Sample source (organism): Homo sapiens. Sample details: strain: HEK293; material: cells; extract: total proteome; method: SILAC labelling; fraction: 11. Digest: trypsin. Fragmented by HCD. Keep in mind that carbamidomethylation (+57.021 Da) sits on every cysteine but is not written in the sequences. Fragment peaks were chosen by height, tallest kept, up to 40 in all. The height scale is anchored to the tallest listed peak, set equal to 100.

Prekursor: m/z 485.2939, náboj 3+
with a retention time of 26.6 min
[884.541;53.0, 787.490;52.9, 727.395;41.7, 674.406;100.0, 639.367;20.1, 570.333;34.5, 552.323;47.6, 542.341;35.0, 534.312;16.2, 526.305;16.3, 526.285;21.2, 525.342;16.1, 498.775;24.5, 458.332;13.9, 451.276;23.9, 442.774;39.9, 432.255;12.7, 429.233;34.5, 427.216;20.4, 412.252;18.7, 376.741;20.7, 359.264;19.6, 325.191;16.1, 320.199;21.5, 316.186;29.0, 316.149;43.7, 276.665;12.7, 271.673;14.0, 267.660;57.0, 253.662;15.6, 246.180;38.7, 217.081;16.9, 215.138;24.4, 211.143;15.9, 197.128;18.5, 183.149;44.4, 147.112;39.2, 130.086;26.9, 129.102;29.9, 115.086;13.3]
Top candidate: RKPSTPLSEVIVK
Match probability: 99%
Modified residues: none | Elemental formula: C65H116N18O19 | Calculated mass: 1452.8664 Da | Backbone bonds with an ion: 7 of 12 | Organism: Homo sapiens
Marked peaks:
[884.541;53.0 (y8), 787.490;52.9 (y7), 727.395;41.7 (unassigned), 674.406;100.0 (y6), 639.367;20.1 (internal-PLSEVI), 570.333;34.5 (b5), 552.323;47.6 (b5-H2O), 542.341;35.0 (a5), 534.312;16.2 (unassigned), 526.305;16.3 (unassigned), 526.285;21.2 (internal-PLSEV), 525.342;16.1 (unassigned), 498.775;24.5 (b9 2+), 458.332;13.9 (y4), 451.276;23.9 (b4-H2O), 442.774;39.9 (y8 2+), 432.255;12.7 (unassigned), 429.233;34.5 (internal-LSEV), 427.216;20.4 (internal-PLSE), 412.252;18.7 (unassigned), 376.741;20.7 (unassigned), 359.264;19.6 (y3), 325.191;16.1 (b6-H2O 2+), 320.199;21.5 (unassigned), 316.186;29.0 (unassigned), 316.149;43.7 (internal-SEV), 276.665;12.7 (b5-H2O 2+), 271.673;14.0 (unassigned), 267.660;57.0 (unassigned), 253.662;15.6 (unassigned), 246.180;38.7 (y2), 217.081;16.9 (internal-SE), 215.138;24.4 (unassigned), 211.143;15.9 (internal-PL), 197.128;18.5 (unassigned), 183.149;44.4 (internal-PL-CO), 147.112;39.2 (y1), 130.086;26.9 (y1-NH3), 129.102;29.9 (y1-H2O), 115.086;13.3 (unassigned)]